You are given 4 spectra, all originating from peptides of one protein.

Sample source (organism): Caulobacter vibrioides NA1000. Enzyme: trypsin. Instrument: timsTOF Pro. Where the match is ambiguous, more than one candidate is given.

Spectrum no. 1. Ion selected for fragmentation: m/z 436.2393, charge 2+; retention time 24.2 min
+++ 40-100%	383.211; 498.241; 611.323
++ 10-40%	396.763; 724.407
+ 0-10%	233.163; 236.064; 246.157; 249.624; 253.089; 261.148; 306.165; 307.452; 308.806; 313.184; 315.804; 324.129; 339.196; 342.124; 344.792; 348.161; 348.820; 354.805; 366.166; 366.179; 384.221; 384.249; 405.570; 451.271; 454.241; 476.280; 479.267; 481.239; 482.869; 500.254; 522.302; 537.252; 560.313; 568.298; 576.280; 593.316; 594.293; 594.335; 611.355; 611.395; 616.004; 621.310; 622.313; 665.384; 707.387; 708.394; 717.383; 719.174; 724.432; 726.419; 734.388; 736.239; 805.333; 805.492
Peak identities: 246.157 y2 | 383.211 y3 | 498.241 y4 | 249.624 y4 2+ | 611.323 y5 | 306.165 y5 2+ | 724.407 y6 | 593.316 y5-H2O | 594.293 y5-NH3 | 707.387 y6-NH3 | 233.163 a2 | 324.129 internal-DHA | 366.179 internal-LDH
Best candidate: FLLDHAR
Probability correct: 99%

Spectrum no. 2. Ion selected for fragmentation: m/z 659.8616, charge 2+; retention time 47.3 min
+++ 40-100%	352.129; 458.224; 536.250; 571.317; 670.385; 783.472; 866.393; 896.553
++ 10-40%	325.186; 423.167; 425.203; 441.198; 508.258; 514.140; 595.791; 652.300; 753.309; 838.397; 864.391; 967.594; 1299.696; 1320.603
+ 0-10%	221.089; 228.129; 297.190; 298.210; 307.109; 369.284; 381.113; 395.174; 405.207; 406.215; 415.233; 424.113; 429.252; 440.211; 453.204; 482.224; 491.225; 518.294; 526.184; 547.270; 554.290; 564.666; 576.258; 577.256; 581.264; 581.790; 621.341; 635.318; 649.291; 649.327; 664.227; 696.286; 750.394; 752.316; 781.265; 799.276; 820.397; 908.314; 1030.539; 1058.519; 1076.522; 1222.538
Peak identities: 571.317 y5 | 670.385 y6 | 783.472 y7 | 896.553 y8 | 967.594 y9 | 221.089 b2 | 352.129 b3 | 423.167 b4 | 536.250 b5 | 649.327 b6 | 554.290 y5-NH3 | 395.174 a4 | 508.258 a5 | 621.341 a6 | 298.210 internal-ALI | 429.252 internal-MALI
Best candidate: GYMALIVPVEAR
Probability correct: 99%

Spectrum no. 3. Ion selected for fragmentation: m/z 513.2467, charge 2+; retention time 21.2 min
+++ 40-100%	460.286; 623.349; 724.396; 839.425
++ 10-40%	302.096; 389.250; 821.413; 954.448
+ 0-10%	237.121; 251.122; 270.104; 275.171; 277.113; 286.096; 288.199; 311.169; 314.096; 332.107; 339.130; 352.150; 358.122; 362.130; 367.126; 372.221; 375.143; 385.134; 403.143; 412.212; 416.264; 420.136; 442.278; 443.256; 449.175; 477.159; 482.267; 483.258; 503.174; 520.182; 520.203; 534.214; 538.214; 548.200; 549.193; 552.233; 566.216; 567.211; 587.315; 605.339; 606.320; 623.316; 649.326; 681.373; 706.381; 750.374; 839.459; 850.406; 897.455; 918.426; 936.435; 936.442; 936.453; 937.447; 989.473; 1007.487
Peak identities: 288.199 y2 | 389.250 y3 | 460.286 y4 | 623.349 y5 | 724.396 y6 | 839.425 y7 | 954.448 y8 | 302.096 b3 | 403.143 b4 | 372.221 y3-NH3 | 442.278 y4-H2O | 443.256 y4-NH3 | 605.339 y5-H2O | 606.320 y5-NH3 | 706.381 y6-H2O | 821.413 y7-H2O | 936.442 y8-H2O | 385.134 b4-H2O | 548.200 b5-H2O | 314.096 internal-DDT-H2O | 332.107 internal-DDT | 937.447 y8-H2O 13C
Best candidate: ADDTYATLR
Probability correct: 99%

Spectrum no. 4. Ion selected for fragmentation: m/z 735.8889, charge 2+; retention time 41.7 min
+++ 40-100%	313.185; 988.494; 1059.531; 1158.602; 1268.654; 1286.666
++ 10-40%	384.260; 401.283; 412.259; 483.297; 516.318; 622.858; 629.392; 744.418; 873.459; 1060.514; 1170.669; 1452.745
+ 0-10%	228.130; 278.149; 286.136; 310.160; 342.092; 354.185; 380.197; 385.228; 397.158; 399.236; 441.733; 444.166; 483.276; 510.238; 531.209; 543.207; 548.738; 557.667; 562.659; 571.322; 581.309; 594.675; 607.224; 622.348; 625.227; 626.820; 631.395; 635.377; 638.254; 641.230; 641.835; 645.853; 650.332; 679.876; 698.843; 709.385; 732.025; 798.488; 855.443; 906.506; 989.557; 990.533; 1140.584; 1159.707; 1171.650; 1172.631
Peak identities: 401.283 y3 | 516.318 y4 | 629.392 y5 | 744.418 y6 | 873.459 y7 | 988.494 y8 | 1059.531 y9 | 1158.602 y10 | 1286.666 y11 | 313.185 b3 | 412.259 b4 | 483.297 b5 | 384.260 y3-NH3 | 855.443 y7-H2O | 1140.584 y10-H2O | 1268.654 y11-H2O
Best candidate: LAQVADEDLDLLR
Probability correct: 99%

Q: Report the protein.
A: N-succinylarginine dihydrolase 1 (astB1, Q9AAL4).

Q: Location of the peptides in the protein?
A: LAQVADEDLDLLR (85-97), ADDTYATLR (141-149), GYMALIVPVEAR (305-316), FLLDHAR (374-380).

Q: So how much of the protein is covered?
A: Covered residues: 41/426 (10%).